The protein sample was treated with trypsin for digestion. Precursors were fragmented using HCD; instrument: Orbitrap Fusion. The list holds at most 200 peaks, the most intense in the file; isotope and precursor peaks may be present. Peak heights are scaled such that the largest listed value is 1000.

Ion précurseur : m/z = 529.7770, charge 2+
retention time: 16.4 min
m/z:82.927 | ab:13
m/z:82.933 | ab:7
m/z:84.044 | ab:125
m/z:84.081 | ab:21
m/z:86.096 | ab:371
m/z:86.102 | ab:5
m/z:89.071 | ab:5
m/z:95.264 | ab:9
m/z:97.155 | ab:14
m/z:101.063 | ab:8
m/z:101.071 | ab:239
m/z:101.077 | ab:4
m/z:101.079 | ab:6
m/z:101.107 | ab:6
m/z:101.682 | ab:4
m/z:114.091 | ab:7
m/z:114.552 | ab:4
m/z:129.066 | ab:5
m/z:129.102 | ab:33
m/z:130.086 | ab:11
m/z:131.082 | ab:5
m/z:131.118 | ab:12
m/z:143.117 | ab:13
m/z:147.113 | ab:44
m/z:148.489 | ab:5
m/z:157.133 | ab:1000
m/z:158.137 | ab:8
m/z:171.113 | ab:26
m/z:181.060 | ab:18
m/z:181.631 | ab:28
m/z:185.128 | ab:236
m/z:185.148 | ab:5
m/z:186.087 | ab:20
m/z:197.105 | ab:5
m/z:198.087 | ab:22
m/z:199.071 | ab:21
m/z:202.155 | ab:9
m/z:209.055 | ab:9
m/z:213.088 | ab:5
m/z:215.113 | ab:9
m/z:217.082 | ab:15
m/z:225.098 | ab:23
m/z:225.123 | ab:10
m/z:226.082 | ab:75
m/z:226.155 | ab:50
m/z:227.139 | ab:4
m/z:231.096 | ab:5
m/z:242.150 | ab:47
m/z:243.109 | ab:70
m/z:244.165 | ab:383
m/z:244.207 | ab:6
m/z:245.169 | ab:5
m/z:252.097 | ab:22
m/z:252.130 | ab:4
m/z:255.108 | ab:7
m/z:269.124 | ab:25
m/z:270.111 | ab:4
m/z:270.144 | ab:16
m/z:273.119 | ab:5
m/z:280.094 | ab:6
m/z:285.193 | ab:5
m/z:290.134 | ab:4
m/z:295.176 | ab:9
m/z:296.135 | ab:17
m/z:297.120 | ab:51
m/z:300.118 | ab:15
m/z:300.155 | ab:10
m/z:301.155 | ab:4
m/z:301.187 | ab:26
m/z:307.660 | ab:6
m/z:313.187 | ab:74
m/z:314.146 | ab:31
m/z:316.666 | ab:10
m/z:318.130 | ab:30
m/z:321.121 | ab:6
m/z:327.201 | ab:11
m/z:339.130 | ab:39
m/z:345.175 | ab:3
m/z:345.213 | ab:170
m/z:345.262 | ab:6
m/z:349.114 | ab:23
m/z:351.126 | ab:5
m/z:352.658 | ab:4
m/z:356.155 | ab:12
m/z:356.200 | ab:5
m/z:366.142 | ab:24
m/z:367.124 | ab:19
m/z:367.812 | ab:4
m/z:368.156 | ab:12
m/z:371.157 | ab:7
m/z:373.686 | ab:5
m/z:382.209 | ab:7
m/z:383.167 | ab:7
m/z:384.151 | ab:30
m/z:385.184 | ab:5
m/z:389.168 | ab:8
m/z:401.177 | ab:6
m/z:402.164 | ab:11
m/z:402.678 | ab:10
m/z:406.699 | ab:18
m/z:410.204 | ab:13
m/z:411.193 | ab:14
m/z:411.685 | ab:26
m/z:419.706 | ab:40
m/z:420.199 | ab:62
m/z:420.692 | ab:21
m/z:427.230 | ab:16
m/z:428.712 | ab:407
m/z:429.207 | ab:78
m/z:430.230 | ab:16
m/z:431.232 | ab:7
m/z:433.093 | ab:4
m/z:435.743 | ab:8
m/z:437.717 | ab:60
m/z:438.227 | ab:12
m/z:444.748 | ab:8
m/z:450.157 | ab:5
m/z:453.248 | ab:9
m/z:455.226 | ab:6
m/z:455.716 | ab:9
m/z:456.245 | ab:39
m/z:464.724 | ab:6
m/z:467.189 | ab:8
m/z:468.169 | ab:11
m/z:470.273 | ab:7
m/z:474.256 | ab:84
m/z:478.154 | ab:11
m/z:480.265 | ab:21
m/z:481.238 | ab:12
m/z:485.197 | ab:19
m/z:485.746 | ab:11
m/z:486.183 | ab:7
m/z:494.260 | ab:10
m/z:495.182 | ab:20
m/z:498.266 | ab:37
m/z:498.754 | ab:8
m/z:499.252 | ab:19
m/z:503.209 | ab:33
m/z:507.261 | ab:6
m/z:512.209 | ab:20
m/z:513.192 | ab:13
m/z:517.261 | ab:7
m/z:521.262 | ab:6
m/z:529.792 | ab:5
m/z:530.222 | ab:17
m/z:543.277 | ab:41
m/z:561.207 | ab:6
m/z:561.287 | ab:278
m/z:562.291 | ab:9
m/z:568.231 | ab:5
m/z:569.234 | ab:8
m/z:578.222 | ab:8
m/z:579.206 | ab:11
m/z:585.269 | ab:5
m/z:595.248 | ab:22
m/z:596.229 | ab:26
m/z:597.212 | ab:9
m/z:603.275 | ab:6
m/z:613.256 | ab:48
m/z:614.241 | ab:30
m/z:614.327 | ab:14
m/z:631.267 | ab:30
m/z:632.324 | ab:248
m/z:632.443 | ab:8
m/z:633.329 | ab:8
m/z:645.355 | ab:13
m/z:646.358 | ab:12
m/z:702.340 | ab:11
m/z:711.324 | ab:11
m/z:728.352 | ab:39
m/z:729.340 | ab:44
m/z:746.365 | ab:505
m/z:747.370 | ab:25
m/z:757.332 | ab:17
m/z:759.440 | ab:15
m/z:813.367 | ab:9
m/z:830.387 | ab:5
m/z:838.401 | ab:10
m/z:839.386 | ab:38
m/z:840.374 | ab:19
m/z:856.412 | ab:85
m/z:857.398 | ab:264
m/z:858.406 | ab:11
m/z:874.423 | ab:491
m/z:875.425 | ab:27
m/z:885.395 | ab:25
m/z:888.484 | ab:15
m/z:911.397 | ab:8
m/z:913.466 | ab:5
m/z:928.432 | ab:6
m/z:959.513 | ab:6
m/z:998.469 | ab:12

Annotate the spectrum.
  147.113 y1 +K
  244.165 y2 +P
  345.213 y3 +T
  474.256 y4 +E
  561.287 y5 +S
  632.324 y6 +A
  316.666 y6++
  746.365 y7 +N
  373.686 y7++
  874.423 y8 +Q
  437.717 y8++
  494.260 y9++ +I
  185.128 b2 +AI
  313.187 b3 +Q
  427.230 b4 +N
  498.266 b5 +A
  129.102 y1-H2O
  130.086 y1-NH3
  226.155 y2-H2O
  227.139 y2-NH3
  327.201 y3-H2O
  456.245 y4-H2O
  543.277 y5-H2O
  307.660 y6-H2O++
  728.352 y7-H2O
  729.340 y7-NH3
  856.412 y8-H2O
  857.398 y8-NH3
  428.712 y8-H2O++
  429.207 y8-NH3++
  485.746 y9-NH3++
  295.176 b3-H2O
  410.204 b4-NH3
  481.238 b5-NH3
  157.133 a2
  285.193 a3
  470.273 a5
  521.262 precursor-NH3++
  186.087 int(NA)
  199.071 int(SE-H2O)
  213.088 int(ET-H2O)
  215.113 int(QN-CO)
  217.082 int(SE)
  231.096 int(ET)
  242.150 int(IQ)
  243.109 int(QN)
  255.108 int(NAS-H2O)
  273.119 int(NAS)
  300.118 int(SET-H2O)
  314.146 int(QNA)
  318.130 int(SET)
  389.168 int(ASET)
  401.177 int(QNAS)
  402.164 int(NASE)
  84.044 imm E-H2O
  84.081 imm K-NH3
  86.096 imm L/I
  101.071 imm Q
  101.107 imm K
  158.137 a2 iso1
  245.169 y2 iso1
  562.291 y5 iso1
  633.329 y6 iso1
  747.370 y7 iso1
  858.406 y8-NH3 iso1
  875.425 y8 iso1

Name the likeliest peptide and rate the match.
AIQNASETPK
Chance of being right: 0.99
Other possibilities: n/a

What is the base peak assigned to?
m/z 157.133 is a2: the first 2 residues (AI), charge 1+, minus CO.

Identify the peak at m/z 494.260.
The identity of the m/z 494.260 peak is y9++: the last 9 residues (IQNASETPK), charge 2+.

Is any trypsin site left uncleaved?
No, none.